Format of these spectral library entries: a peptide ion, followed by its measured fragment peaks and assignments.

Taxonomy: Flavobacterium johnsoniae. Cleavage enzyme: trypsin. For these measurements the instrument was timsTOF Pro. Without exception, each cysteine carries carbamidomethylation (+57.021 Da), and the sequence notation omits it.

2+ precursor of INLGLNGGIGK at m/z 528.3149
"225.098","12"
"251.076","11"
"269.166","13"
"272.159","12"
"285.153","17"
"314.148","16"
"338.185","18"
"410.232","10"
"432.176","11"
"449.648","13"
"449.709","17"
"454.210","11"
"478.291","22"
"500.281","12"
"519.803","15" p-NH3++
"520.294","16"
"545.286","18"
"545.308","80" y6
"550.208","17"
"590.359","20"
"606.272","12"
"636.298","10"
"642.356","15"
"658.384","83"
"698.397","13"
"700.396","11"
"712.337","14"
"715.414","90" y8
"716.416","100"
"744.416","15"
"745.447","79"
"828.497","47" y9
"829.494","53"
"854.381","10"
"858.541","28"
"908.488","20"
"926.443","11"
"929.409","14"
"942.542","22" y10
"955.574","21"
Confidence: very strong, 99%

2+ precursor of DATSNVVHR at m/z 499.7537
"235.078","6"
"242.113","11"
"253.128","7"
"255.661","7" y4++
"270.109","9" b3-H2O
"288.118","13" b3
"312.175","31" y2
"353.231","10"
"389.203","7"
"389.215","7"
"392.185","8"
"397.715","8" y7-H2O++
"408.726","6"
"411.245","33" y3
"426.157","7"
"433.751","9"
"442.244","20" y8++
"472.183","7"
"482.734","13"
"488.256","6"
"510.313","36" y4
"520.308","11"
"572.235","9"
"588.258","29" b6
"607.321","7" y5-NH3
"624.361","72" y5
"624.407","6"
"635.330","8"
"638.329","10"
"669.315","9" b7-H2O
"694.370","8" y6-NH3
"711.389","100" y6
"794.429","16" y7-H2O
"795.404","7" y7-NH3
"796.394","7"
"812.444","99" y7
"825.388","8"
"843.394","10"
"893.454","18"
"980.488","16"
Confidence: very strong, 99%